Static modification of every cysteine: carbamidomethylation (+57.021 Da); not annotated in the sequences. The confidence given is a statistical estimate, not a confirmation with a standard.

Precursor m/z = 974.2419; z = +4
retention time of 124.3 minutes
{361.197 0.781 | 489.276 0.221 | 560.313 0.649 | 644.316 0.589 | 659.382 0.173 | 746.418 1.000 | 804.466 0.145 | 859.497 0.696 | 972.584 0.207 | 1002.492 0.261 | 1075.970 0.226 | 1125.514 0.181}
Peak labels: y4 489.276 | y5 +A 560.313 | y6 +V 659.382 | y7 +S 746.418 | y8 +L 859.497 | y9 +L 972.584 | b7 804.466
Call: NTSIFIKNEFTFYDEDGKPIDFDNALLSVASLNR
Reliability: 0.35
Close rivals: NTSIFIKNEFTFYDEDGKPINFDNALLSVASLNR with an M+1 precursor (prob. 0.20); anything else (prob. 0.45)
Neutral mass: 3892.938 Da

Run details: Species sampled: Streptococcus mutans serotype C. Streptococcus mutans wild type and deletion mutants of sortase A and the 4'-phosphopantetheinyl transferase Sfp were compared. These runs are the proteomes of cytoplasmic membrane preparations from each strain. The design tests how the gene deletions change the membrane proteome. The sample: material: cytoplasmic membrane; medium: Terleckyj defined medium; genotype: srtA deletion. Digestion: trypsin. Instrument: Q Exactive HF.